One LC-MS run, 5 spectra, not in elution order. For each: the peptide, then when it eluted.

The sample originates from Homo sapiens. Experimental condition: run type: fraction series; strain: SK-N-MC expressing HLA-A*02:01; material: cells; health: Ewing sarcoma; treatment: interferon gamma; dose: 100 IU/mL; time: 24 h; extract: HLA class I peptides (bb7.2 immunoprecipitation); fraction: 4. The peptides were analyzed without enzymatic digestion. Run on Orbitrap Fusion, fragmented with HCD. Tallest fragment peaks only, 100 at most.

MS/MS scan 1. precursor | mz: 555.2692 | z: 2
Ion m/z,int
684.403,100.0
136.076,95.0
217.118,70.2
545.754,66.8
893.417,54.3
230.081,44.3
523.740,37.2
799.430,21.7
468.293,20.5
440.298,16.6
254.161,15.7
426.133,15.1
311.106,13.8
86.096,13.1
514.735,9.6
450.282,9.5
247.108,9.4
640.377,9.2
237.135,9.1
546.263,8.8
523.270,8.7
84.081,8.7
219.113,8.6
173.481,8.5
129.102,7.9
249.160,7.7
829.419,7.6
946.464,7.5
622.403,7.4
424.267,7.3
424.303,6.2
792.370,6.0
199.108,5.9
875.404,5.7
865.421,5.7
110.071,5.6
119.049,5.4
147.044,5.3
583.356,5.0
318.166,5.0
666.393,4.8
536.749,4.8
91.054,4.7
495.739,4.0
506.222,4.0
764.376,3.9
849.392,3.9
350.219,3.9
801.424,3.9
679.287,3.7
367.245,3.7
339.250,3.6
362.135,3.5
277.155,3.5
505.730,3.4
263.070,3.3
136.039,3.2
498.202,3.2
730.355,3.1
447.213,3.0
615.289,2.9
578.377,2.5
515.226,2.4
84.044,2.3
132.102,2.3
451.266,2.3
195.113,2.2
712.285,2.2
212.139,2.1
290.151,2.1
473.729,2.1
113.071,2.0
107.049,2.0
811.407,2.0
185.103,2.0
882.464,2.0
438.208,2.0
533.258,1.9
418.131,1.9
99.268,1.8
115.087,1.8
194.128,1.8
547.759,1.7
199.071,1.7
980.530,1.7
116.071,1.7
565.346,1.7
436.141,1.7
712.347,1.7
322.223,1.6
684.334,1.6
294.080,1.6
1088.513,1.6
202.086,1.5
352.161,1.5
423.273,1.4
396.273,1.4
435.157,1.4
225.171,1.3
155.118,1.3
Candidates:
  YM(ox)DPRITPT | 99%
Fragment assignments:
imm. L/I: 86.096
imm. Y: 136.076
y2-H2O: 199.108
y2: 217.118
b2-CH4SO: 247.108
int PR: 254.161
int M(ox)D: 263.070
b2: 311.106
y3: 318.166
b3-CH4SO: 362.135
int PRI: 367.245
b3: 426.133
b7-H2O^2: 438.208
b7^2: 447.213
int PRIT: 468.293
b8^2: 495.739
p-CH4SO^2: 523.270
p-H2O^2: 546.263
int PRITP: 565.346
b5-CH4SO: 615.289
y6-H2O: 666.393
b5: 679.287
y6: 684.403
a6: 764.376
b6: 792.370
y7: 799.430
b7-CH4SO: 829.419
a7: 865.421
b7-H2O: 875.404
y8-CH4SO: 882.464
b7: 893.417
y8: 946.464
RT (min): 38.6

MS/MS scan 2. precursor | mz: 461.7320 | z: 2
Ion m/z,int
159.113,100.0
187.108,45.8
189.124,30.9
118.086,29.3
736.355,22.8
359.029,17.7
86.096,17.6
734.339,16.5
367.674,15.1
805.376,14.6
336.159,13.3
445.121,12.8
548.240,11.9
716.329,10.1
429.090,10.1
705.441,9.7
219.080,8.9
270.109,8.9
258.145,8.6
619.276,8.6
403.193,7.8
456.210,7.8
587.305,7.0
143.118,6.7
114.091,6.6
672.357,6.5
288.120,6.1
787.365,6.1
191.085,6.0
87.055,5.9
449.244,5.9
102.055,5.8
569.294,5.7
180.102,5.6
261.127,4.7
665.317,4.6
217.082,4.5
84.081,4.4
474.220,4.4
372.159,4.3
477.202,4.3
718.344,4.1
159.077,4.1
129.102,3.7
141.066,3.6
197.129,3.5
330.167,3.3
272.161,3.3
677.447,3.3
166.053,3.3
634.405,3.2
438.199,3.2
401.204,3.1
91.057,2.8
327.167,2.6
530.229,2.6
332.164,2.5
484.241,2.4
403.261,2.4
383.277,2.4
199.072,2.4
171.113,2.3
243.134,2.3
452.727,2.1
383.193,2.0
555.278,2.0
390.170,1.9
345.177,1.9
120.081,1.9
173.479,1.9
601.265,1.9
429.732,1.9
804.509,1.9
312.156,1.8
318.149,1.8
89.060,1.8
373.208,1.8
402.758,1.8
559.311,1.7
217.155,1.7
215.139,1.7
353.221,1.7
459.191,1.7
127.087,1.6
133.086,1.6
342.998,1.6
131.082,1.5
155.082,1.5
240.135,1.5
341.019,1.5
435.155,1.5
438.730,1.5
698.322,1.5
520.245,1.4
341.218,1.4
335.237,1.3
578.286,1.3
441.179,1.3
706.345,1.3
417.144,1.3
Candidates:
  SVASEIM(ox)AV | 99%
Fragment assignments:
imm. L/I: 86.096
imm. E: 102.055
y1: 118.086
int AS-CO: 131.082
int AS-H2O: 141.066
int AS: 159.077
a2: 159.113
y2-H2O: 171.113
b2: 187.108
y2: 189.124
int M(ox)A-CO: 191.085
int SE-H2O: 199.072
int EI-CO: 215.139
int SE: 217.082
int M(ox)A: 219.080
b3-H2O: 240.135
int EI: 243.134
b3: 258.145
int IM(ox): 261.127
int ASE-H2O: 270.109
y3-CH4SO: 272.161
int ASE: 288.120
int SEI-H2O: 312.156
y3-H2O: 318.149
b4-H2O: 327.167
int SEI: 330.167
int IM(ox)A: 332.164
y3: 336.159
b4: 345.177
int EIM(ox)-H2O: 372.159
int EIM(ox): 390.170
int ASEI: 401.204
p-CH4SO^2: 429.732
y4: 449.244
p-H2O^2: 452.727
b5-H2O: 456.210
b5: 474.220
int SEIM(ox): 477.202
a6: 559.311
b6-H2O: 569.294
y5: 578.286
b6: 587.305
y6: 665.317
y7-CH4SO: 672.357
a7: 706.345
b7-H2O: 716.329
y7-H2O: 718.344
b7: 734.339
y7: 736.355
b8-H2O: 787.365
b8: 805.376
RT (min): 63.4

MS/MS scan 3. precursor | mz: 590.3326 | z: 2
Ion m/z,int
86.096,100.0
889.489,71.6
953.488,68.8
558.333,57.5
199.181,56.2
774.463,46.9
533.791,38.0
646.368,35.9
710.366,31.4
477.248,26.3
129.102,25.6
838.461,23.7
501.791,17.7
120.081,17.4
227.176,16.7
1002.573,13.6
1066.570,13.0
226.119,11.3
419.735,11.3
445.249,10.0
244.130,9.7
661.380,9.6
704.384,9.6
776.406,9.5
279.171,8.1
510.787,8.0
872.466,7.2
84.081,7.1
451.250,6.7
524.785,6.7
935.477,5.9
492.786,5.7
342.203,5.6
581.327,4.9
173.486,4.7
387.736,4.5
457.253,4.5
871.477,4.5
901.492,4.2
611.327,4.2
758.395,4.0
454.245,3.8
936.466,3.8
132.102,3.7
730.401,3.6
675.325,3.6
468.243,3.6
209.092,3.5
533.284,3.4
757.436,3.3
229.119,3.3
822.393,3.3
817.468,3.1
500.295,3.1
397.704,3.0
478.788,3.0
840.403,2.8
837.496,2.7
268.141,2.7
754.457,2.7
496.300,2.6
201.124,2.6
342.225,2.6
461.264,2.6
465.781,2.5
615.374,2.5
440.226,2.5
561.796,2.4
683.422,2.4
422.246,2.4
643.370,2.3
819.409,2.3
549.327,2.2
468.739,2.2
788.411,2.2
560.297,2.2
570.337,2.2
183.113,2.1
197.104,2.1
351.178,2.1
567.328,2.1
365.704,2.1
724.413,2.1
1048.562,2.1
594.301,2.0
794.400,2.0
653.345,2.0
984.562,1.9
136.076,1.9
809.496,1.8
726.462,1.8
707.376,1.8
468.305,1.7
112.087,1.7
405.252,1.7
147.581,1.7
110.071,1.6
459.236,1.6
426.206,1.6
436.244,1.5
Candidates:
  ILDKGRAM(ox)FL | 99%
Fragment assignments:
imm. K-NH3: 84.081
imm. L/I: 86.096
imm. R-NH3: 112.087
imm. F: 120.081
y1: 132.102
a2: 199.181
int LD-CO: 201.124
b2: 227.176
int LD: 229.119
int DK: 244.130
y2: 279.171
b3: 342.203
int KGR: 342.225
y7-CH4SO^2: 387.736
y7^2: 419.735
y3: 426.206
y8-CH4SO^2: 445.249
b8^2: 451.250
int DKGR: 457.253
y8-H2O^2: 468.243
y8-NH3^2: 468.739
y8^2: 477.248
y9-CH4SO^2: 501.791
b9^2: 524.785
y9^2: 533.791
p-CH4SO^2: 558.333
p-H2O^2: 581.327
y6-CH4SO: 646.368
y5: 653.345
b6: 683.422
y6: 710.366
a7: 726.462
b7: 754.457
y7-CH4SO: 774.463
b8-CH4SO: 837.496
y7: 838.461
y8-CH4SO: 889.489
b8: 901.492
y8-H2O: 935.477
y8-NH3: 936.466
y8: 953.488
b9-CH4SO: 984.562
y9-CH4SO: 1002.573
b9: 1048.562
y9: 1066.570
RT (min): 52.0

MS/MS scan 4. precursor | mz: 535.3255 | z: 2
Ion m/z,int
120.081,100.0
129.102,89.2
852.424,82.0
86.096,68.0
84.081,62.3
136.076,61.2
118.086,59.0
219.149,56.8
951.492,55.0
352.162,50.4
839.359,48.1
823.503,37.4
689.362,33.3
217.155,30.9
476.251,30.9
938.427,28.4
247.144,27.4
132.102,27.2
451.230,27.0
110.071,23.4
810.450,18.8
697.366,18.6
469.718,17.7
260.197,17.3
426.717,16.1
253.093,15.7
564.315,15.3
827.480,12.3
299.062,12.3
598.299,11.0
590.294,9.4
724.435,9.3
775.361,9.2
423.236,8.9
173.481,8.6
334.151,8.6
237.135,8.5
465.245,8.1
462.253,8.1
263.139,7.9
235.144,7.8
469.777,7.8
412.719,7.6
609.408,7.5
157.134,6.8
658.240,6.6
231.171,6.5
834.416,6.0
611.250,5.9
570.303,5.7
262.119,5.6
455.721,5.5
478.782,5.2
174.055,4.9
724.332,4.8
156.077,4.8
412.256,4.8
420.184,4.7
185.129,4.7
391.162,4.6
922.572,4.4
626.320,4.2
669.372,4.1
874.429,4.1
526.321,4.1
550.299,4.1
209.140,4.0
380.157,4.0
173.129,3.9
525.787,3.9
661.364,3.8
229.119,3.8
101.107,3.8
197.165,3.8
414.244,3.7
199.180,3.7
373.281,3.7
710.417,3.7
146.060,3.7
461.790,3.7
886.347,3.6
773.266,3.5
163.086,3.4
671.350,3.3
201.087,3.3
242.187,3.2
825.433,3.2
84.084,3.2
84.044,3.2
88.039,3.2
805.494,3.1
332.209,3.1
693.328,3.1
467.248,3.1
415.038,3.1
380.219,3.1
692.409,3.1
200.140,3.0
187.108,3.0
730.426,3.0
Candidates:
  FVVDHVIKI | 99%
Fragment assignments:
imm. K-NH3: 84.081
imm. L/I: 86.096
imm. D: 88.039
imm. K: 101.107
imm. H: 110.071
imm. F: 120.081
y1: 132.102
a2: 219.149
y2-H2O: 242.187
b2: 247.144
y2: 260.197
int VDH: 352.162
y3: 373.281
y7^2: 412.256
int VVDH: 451.230
y8^2: 461.790
int DHVI: 465.245
b8^2: 469.777
p-H2O^2: 526.321
a5: 570.303
b5: 598.299
y5: 609.408
a6: 669.372
b6: 697.366
y6: 724.435
y7-H2O: 805.494
b7: 810.450
y7: 823.503
y8: 922.572
Probably mixed in: KM(ox)YGDLDVL [z=2] - y2 231.171, b5 611.250, b6 724.332, b7 839.359, b8 938.427
RT (min): 64.8

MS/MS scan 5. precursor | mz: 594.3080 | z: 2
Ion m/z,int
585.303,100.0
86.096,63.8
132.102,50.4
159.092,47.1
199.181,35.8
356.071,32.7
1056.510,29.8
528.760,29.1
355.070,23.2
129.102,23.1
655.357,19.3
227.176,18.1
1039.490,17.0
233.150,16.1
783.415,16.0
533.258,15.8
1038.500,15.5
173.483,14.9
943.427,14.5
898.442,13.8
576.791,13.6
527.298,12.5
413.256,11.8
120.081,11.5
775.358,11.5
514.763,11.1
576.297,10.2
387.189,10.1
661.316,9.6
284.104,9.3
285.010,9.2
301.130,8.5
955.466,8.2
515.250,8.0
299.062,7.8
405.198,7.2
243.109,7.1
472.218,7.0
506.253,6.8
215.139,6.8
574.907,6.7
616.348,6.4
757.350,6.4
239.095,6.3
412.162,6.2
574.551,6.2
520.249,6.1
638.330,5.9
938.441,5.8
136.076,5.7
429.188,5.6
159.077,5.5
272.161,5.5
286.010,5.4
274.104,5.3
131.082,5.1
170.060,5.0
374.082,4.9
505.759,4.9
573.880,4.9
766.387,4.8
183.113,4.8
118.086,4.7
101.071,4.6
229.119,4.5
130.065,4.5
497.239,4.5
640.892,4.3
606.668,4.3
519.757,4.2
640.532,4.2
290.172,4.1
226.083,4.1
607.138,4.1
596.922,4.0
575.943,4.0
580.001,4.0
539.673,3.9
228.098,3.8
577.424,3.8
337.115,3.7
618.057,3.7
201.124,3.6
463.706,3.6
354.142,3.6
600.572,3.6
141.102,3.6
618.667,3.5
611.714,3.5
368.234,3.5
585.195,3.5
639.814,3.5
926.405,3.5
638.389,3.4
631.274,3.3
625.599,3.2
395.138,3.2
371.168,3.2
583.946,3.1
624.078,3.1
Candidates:
  LLWNQQDGTL | 99%
Fragment assignments:
imm. L/I: 86.096
imm. Q: 101.071
int GT-CO: 131.082
y1: 132.102
int GT: 159.077
imm. W: 159.092
a2: 199.181
y2-H2O: 215.139
b2: 227.176
y2: 233.150
int NQ: 243.109
y3-H2O: 272.161
int DGT: 274.104
y3: 290.172
int WN: 301.130
int NQQ: 371.168
y4-H2O: 387.189
y4: 405.198
b3: 413.256
int WNQ: 429.188
y5-H2O: 515.250
b4: 527.298
y5: 533.258
p-H2O^2: 585.303
b5-NH3: 638.330
b5: 655.357
y6: 661.316
y7-H2O: 757.350
b6-NH3: 766.387
y7: 775.358
b6: 783.415
b7: 898.442
b8-NH3: 938.441
y8-H2O: 943.427
b8: 955.466
b9-H2O: 1038.500
b9-NH3: 1039.490
b9: 1056.510
RT (min): 84.8